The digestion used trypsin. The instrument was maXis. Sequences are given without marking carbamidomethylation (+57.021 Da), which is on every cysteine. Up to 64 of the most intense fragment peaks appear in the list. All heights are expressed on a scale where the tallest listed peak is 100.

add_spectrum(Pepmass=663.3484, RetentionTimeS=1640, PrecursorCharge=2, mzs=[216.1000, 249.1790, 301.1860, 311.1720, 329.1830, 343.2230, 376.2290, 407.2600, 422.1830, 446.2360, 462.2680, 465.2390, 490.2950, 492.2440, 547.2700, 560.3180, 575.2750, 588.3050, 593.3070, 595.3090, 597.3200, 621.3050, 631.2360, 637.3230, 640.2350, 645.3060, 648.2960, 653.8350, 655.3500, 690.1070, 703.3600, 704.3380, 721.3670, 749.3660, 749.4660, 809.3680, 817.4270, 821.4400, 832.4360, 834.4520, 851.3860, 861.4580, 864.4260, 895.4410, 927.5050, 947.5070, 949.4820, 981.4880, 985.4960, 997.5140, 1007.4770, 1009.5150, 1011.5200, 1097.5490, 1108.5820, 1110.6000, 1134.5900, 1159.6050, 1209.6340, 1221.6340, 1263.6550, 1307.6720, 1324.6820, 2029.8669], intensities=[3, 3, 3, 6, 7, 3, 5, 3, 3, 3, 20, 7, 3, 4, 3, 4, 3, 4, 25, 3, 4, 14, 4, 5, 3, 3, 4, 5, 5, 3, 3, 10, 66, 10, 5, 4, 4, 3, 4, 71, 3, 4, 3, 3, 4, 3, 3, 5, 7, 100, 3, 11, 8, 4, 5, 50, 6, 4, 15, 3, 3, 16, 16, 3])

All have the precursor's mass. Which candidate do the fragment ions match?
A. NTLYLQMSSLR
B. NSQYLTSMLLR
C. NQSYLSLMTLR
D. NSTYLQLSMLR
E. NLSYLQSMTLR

The peptide is NTLYLQMSSLR (A). Matching b and y ions: 10 for A, 0 for B, 0 for C, 0 for D and 1 for E.

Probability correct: 99%
Peak annotations:
216.1000 b2
301.1860 a3
311.1720 b3-H2O
329.1830 b3
462.2680 y4
492.2440 b4
588.3050 b5-NH3
593.3070 y5
597.3200 y10-H2O^2
703.3600 y6-H2O
704.3380 y6-NH3
721.3670 y6
817.4270 y7-NH3
834.4520 y7
864.4260 b7
997.5140 y8
1110.6000 y9